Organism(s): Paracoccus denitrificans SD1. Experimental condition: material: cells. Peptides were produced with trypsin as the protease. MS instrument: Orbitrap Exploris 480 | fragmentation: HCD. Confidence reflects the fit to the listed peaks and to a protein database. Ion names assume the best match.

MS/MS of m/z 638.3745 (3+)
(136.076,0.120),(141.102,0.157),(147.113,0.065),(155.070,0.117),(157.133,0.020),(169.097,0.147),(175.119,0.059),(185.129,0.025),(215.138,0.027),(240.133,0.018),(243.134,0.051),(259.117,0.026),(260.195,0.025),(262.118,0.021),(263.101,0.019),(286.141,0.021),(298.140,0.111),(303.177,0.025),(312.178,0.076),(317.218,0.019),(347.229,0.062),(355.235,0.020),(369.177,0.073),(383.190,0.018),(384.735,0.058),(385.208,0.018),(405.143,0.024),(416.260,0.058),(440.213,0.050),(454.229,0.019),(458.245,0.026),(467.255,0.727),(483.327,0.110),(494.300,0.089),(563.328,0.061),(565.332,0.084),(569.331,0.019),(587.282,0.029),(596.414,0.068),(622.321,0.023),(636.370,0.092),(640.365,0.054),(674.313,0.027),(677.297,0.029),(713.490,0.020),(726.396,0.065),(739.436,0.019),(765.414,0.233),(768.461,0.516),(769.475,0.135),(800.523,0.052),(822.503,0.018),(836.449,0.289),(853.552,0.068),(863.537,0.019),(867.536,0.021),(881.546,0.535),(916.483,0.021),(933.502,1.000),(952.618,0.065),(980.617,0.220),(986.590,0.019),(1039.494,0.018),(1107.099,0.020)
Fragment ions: 933.502 [y9] | 467.255 [y9++] | 881.546 [b9] | 768.461 [b8] | 836.449 [y8] | 765.414 [y7] | 980.617 [b10] | 141.102 [int PA-CO] | 169.097 [int PA] | 298.140 [int PAE] | 483.327 [b5] | 636.370 [y6] | 494.300 [y4] | 565.332 [y5] | 369.177 [int PAEA] | 596.414 [b6] | 853.552 [a9] | 952.618 [a10] | 147.113 [y1] | 347.229 [y3] | 384.735 [b8++] | 440.213 [int PAEAA] | 587.282 [int PAEAAF] | 458.245 [y9-H2O++] | 260.195 [y2] | 185.129 [int IA] | 916.483 [y9-NH3] | 286.141 [int IGD] | 355.235 [int IAGL] | 157.133 [int IA-CO] | 863.537 [b9-H2O] | 385.208 [int GDLV]
Ranked matches:
1. KIAGLIGDLVPAEAAFSLK - very high, 99%
Formula: C89H149N21O25
Explained intensity: 80%
Cleavages seen: 13 of 18
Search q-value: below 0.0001
Residues whose order the peaks leave open: K1-L5, G7-D8